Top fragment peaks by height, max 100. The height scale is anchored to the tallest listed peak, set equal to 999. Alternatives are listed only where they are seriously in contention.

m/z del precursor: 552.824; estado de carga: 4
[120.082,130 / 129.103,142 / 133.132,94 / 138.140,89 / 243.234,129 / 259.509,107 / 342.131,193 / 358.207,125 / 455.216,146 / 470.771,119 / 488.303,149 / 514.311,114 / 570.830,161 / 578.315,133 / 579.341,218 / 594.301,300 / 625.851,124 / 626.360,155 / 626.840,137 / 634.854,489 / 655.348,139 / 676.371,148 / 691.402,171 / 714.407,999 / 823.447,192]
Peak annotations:
y4: 488.303
y6: 714.407
b8++: 470.771
b10++: 570.830
b11++: 634.854
b12++: 691.402
y1-H2O: 129.103
y11-NH3++: 626.360
b11-H2O++: 625.851
internal PED: 342.131
internal LPED: 455.216
Ranked matches: {"RDQKIGEILSQILPEDLLK": "high, 90%"}
PTMs: none; Molecular formula: C98H170N26O31; Theoretical neutral mass: 2207.2525 Da; Matched intensity: 58%; Bonds covered: 6 of 18; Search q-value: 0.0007; Order not shown by the fragments: R1-I8, L9-S10, P14-E15, D16-K19

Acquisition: Material from Desulfofundulus sp. TPOSR was analysed. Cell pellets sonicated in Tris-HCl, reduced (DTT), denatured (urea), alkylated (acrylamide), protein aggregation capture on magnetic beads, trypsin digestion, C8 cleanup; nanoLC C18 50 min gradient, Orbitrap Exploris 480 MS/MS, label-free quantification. Recorded for this sample: strain: TPOSR (DSM 110707); genome: GCF_011393055.1; material: cells; treatment: lactate (20 mM) as electron donor; time: mid-exponential phase. Enzyme: trypsin. MS instrument: Orbitrap Exploris 480 | fragmentation: HCD.